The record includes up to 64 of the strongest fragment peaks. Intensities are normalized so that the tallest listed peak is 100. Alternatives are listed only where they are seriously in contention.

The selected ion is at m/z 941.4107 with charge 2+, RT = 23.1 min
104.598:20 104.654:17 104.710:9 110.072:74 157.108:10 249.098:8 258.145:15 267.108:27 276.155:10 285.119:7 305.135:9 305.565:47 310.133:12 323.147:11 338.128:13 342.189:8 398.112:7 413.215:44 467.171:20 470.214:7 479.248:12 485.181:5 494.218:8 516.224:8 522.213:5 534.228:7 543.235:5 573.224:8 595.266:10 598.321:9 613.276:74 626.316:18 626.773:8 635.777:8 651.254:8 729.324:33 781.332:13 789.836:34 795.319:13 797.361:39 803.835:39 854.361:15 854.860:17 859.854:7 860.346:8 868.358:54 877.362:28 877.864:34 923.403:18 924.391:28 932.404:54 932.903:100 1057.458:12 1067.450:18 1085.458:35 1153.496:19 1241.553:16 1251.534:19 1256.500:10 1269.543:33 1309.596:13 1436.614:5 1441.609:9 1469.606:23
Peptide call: RGQHFCPDGSPSPCHEK [0.99]
Chemical formula: C78H116N26O25S2; Monoisotopic mass: 1880.8046 Da; Cleavages seen: 10 of 16; Precursor neutral mass: 1880.807 Da; Residues whose order the peaks leave open: R1-Q3, P7-S10, P11-S12
Ions assigned: 110.072 (imm. H), 249.098 (int(HE-H2O)), 258.145 (y2-H2O), 267.108 (int(HE)), 276.155 (y2), 323.147 (int(GQH)), 338.128 (int(PCH)), 342.189 (b3), 413.215 (y3), 467.171 (int(PCHE)), 470.214 (int(GQHF)), 479.248 (b4), 516.224 (y4), 522.213 (int(PSPCH)), 534.228 (b10-H2O(2+)), 543.235 (b10(2+)), 595.266 (y5-H2O), 598.321 (a5), 613.276 (y5), 626.316 (b5), 651.254 (int(PSPCHE)), 729.324 (b6), 795.319 (b15-NH3(2+)), 797.361 (y7), 803.835 (b15(2+)), 854.361 (y16-H2O(2+)), 854.860 (y16-H2O(2+) 13C), 868.358 (b16(2+)), 923.403 (b8-H2O), 932.404 (p-H2O(2+)), 932.903 (p-NH3(2+)), 1057.458 (a10), 1067.450 (b10-H2O), 1085.458 (b10), 1153.496 (y11), 1241.553 (a12), 1251.534 (b12-H2O), 1256.500 (y12), 1269.543 (b12), 1441.609 (a14), 1469.606 (b14)

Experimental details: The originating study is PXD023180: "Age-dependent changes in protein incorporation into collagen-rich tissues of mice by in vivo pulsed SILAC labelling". The material is from Mus musculus. Digest: trypsin. Fragmentation was done with HCD.